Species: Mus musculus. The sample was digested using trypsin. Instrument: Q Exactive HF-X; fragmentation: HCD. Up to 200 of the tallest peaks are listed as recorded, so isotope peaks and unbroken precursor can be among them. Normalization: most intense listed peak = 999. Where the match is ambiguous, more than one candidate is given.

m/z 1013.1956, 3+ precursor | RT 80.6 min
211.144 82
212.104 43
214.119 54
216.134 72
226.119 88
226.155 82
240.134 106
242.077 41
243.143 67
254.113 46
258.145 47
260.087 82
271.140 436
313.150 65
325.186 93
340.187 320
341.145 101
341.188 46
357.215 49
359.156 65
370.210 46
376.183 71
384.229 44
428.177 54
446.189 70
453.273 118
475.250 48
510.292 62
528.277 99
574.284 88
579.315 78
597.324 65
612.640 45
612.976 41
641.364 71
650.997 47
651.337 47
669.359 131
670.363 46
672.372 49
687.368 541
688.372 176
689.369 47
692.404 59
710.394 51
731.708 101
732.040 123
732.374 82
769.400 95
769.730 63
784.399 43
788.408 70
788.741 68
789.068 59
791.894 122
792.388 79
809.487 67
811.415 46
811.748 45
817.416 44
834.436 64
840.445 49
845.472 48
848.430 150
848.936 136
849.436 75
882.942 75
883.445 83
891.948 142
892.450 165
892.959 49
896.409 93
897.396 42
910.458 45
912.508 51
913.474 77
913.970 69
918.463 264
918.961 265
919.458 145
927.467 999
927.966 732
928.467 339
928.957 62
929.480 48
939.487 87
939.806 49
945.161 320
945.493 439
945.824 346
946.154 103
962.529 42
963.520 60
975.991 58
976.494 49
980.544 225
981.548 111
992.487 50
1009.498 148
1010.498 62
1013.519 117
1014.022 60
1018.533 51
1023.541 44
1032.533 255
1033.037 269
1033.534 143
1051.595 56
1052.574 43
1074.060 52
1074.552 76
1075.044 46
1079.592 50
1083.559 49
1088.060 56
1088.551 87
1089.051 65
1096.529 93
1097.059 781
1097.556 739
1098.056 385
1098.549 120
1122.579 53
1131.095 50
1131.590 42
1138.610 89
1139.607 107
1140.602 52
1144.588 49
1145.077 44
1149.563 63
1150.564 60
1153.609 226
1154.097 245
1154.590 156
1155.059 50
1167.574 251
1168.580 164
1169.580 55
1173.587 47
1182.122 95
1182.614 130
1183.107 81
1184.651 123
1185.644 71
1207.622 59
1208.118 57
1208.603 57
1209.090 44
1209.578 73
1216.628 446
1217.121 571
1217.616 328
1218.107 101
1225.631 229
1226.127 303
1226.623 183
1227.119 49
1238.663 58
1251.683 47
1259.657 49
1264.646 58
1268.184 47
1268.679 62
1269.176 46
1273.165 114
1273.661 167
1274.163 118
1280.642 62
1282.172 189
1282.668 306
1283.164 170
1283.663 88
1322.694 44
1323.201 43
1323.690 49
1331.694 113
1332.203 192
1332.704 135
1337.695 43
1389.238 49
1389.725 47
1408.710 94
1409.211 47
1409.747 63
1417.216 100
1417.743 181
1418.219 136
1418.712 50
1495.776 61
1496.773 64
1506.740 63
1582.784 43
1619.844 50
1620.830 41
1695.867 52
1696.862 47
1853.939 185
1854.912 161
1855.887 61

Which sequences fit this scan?
- GDSVSKLPKGPSENGELSAPLELGSLVNGVS (confidence 99%)

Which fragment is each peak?
211.144 internal-LP, 214.119 internal-VN, 216.134 internal-SK, 226.155 internal-PK, 240.134 internal-LGS-H2O, 242.077 b3-H2O, 258.145 internal-LGS, 260.087 b3, 271.140 internal-VNG, 340.187 internal-PLE, 341.145 b4-H2O, 341.188 internal-PLE 13C, 357.215 internal-GSLV, 359.156 b4, 370.210 internal-KGPS, 376.183 y4, 428.177 b5-H2O, 446.189 b5, 453.273 internal-PLEL, 475.250 y5, 510.292 internal-PLELG, 574.284 b6, 597.324 internal-PLELGS, 669.359 b7-H2O, 670.363 b7-H2O 13C, 687.368 b7, 688.372 b7 13C, 689.369 b7 13C2, 791.894 b16^2+, 845.472 y9, 848.430 b17^2+, 848.936 b17^2+ 13C, 849.436 b17^2+ 13C2, 882.942 b18-H2O^2+, 883.445 b18-H2O^2+ 13C, 891.948 b18^2+, 892.450 b18^2+ 13C, 892.959 b18^2+ 13C2, 912.508 b9, 918.463 b19-H2O^2+, 918.961 b19-H2O^2+ 13C, 919.458 b19-H2O^2+ 13C2, 927.467 b19^2+, 927.966 b19^2+ 13C, 928.467 b19^2+ 13C2, 975.991 b20^2+, 976.494 b20^2+ 13C, 1023.541 b21-H2O^2+, 1032.533 b21^2+, 1033.037 b21^2+ 13C, 1033.534 b21^2+ 13C2, 1088.060 b22-H2O^2+, 1088.551 b22-NH3^2+, 1089.051 b22-NH3^2+ 13C, 1097.059 b22^2+, 1097.556 b22^2+ 13C, 1098.056 b22^2+ 13C2, 1098.549 b22^2+ 13C3, 1144.588 b23-H2O^2+, 1153.609 b12, 1173.587 b24-NH3^2+, 1182.122 b24^2+, 1182.614 b24^2+ 13C, 1183.107 b24^2+ 13C2, 1184.651 y12, 1185.644 y12 13C, 1216.628 b25-H2O^2+, 1217.121 b25-H2O^2+ 13C, 1217.616 b25-H2O^2+ 13C2, 1218.107 b25-H2O^2+ 13C3, 1225.631 b25^2+, 1226.127 b25^2+ 13C, 1226.623 b25^2+ 13C2, 1227.119 b25^2+ 13C3, 1238.663 y13-NH3, 1264.646 b13-H2O, 1273.165 b26-H2O^2+, 1273.661 b26-H2O^2+ 13C, 1274.163 b26-H2O^2+ 13C2, 1282.172 b26^2+, 1282.668 b26^2+ 13C, 1283.164 b26^2+ 13C2, 1283.663 b26^2+ 13C3, 1322.694 b27-H2O^2+, 1323.201 b27-H2O^2+ 13C, 1331.694 b27^2+, 1332.203 b27^2+ 13C, 1332.704 b27^2+ 13C2, 1408.710 b29-NH3^2+, 1409.211 b29-NH3^2+ 13C, 1417.216 b29^2+, 1582.784 b16, 1695.867 b17, 1696.862 b17 13C, 1853.939 b19

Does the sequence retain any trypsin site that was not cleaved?
The chain stayed uncut after K6 and K9, which makes 2.

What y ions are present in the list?
y4, y5, y9 and y12.

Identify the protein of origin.
RNA-binding protein FXR2 (Fxr2, Q9WVR4), residues 643 to 673.